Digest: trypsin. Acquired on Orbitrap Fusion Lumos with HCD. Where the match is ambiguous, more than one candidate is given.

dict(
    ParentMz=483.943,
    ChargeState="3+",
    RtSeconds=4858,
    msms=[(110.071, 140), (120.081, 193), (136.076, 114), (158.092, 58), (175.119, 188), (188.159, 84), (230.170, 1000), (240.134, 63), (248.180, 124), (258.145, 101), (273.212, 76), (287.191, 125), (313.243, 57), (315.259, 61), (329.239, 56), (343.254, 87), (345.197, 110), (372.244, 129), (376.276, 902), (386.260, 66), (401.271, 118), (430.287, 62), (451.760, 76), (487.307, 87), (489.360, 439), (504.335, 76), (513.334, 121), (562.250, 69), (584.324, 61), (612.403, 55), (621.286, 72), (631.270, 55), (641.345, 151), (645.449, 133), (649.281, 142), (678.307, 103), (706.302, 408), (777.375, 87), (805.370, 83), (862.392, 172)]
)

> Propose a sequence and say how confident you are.
#1 [+229.1629]-DC[+57.0215]GSGVGVIK[+229.1629] 0.99

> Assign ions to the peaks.
376.276 -> y1, 489.360 -> y2, 645.449 -> y4, 401.271 -> y6++, 345.197 -> b1, 562.250 -> b3, 649.281 -> b4, 706.302 -> b5, 805.370 -> b6, 862.392 -> b7, 631.270 -> b4-H2O, 621.286 -> a4, 678.307 -> a5, 777.375 -> a6, 230.170 -> whole tag